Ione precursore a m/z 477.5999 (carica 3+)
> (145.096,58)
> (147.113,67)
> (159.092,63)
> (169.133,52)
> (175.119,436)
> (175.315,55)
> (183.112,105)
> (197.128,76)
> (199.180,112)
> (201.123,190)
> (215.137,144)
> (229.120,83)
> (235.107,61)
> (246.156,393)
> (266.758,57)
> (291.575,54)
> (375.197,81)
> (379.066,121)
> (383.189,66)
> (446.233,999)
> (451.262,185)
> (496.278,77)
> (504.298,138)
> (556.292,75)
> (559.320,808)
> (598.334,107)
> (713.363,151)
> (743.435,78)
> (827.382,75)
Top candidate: EVATISSAIIAEAR
P(correct): 0.99
Modifications: none
Molecular formula: C61H107N17O22
Calculated mass: 1429.7777 Da
Precursor mass error: +0.1 ppm
Share of listed intensity explained: 69%
Source protein: Transcription termination factor 3, mitochondrial (C50F4.12, Q18746)
Organism: Caenorhabditis elegans
Interpreted peaks: 446.23 is y4 | 559.32 is y5 | 175.12 is y1 | 246.16 is y2 | 201.12 is a2 | 215.14 is int. TI | 229.12 is b2 | 375.20 is y3 | 743.44 is y7 | 496.28 is b5-H2O | 197.13 is int. TI-H2O | 383.19 is b4-H2O

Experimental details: The sample was prepared from Caenorhabditis elegans. Conditions of this sample: material: whole worm lysate, RNA bait pulldown; time: gravid adult; medium: NGM plates with E. coli HB101. The digest was prepared with trypsin. Tandem mass spectra were obtained on Q Exactive. Processing: isotope clusters collapsed and converted to charge 1; other peaks left as measured.